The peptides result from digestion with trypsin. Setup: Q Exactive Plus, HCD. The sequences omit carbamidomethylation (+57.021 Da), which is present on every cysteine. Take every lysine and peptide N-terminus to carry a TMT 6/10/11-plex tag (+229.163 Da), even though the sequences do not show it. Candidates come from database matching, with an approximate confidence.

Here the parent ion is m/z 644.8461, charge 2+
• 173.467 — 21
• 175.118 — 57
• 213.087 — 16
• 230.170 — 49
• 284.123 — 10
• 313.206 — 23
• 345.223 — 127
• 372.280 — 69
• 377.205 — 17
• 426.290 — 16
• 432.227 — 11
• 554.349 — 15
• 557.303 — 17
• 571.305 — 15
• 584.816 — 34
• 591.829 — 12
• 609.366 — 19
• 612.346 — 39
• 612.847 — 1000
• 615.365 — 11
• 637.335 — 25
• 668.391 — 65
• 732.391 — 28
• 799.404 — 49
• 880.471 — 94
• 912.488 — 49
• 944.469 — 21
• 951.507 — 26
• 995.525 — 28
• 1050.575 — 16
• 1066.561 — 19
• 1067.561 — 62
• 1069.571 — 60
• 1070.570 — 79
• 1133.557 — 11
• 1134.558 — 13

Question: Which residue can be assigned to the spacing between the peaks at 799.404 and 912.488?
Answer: gap=113.084; residue=leucine or isoleucine (L/I); residue mass=113.084

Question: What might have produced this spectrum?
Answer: M[+15.9949]IGANPDAVR
How sure: 0.99

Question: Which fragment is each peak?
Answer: y1 = 175.118; y3 = 345.223; y5 = 557.303; y8 = 799.404; y9 = 912.488; b1 = 377.205; b5 = 732.391; b7 = 944.469; b2-CH4SO = 426.290; b4-CH4SO = 554.349; b5-CH4SO = 668.391; b7-CH4SO = 880.471; b8-CH4SO = 951.507; b9-CH4SO = 1050.575; prec-CH4SO++ = 612.847; tag ion = 230.170